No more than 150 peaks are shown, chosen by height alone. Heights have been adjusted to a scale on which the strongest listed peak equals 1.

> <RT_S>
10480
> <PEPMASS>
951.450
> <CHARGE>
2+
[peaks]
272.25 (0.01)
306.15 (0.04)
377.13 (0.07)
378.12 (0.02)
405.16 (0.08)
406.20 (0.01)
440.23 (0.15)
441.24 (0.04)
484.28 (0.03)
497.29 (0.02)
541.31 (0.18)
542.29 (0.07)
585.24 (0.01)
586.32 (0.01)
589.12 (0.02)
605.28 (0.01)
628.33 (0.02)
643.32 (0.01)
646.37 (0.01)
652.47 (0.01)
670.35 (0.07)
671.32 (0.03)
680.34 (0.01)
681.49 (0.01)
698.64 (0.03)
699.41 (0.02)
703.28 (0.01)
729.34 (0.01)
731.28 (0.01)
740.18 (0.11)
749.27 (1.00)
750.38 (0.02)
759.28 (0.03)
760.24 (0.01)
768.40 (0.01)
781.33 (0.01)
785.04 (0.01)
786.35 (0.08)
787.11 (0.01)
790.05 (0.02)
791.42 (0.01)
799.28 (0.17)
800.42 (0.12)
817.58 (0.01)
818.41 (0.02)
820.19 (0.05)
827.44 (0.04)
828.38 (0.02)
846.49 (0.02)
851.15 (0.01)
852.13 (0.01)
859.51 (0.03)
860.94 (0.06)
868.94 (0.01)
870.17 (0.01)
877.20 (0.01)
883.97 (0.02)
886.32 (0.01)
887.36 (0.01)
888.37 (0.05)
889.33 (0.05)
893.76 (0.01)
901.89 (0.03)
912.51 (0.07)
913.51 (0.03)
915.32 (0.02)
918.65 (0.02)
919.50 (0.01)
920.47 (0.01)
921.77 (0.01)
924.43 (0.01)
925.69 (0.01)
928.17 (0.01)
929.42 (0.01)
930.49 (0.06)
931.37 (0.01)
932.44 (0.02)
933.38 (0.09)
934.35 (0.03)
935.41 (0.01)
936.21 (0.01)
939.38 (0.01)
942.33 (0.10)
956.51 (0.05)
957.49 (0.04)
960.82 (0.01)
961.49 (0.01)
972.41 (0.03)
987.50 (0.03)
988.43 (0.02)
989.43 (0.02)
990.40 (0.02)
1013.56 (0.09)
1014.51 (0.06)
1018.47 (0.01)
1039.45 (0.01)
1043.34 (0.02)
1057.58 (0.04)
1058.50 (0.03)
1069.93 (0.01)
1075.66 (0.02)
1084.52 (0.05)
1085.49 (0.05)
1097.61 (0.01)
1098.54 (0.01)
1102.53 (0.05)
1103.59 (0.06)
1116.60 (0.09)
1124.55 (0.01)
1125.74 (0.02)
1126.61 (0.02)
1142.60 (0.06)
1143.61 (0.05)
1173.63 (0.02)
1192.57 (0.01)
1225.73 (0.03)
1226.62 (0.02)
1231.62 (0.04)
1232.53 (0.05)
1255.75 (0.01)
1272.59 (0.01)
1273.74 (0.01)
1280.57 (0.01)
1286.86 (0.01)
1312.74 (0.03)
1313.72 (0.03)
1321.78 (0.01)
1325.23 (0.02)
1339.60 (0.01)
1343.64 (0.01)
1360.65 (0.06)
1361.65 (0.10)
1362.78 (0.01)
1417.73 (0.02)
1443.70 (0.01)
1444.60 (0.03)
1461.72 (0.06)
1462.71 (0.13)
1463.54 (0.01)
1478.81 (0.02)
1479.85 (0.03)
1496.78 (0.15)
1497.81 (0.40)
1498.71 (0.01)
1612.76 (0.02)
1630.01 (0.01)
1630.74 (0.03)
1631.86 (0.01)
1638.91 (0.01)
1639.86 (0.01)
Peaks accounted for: 786.35 -> y7, 859.51 -> b6, 912.51 -> b7-H2O, 915.32 -> y8, 930.49 -> b7, 931.37 -> b7 iso1, 942.33 -> precursor-H2O 2+, 972.41 -> y9, 987.50 -> b8, 988.43 -> b8 iso1, 1116.60 -> b9, 1360.65 -> y13
Best candidate: (tmt)-IQATSEAGEGPFSDTY
Match probability: 0.80
Precursor neutral mass: 1900.885 Da

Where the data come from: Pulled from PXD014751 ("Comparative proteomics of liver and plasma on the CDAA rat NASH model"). Taxon: Rattus norvegicus. Recorded for this sample: strain: Han Wistar (RjHan:WI); time: 12 weeks on diet; diet: CDAA and CSAA animals mixed in one TMT plex. Proteins were subjected to digestion with trypsin. Measured on Orbitrap Fusion Lumos (CID). The fragment scans are low resolution (about ±0.5 m/z).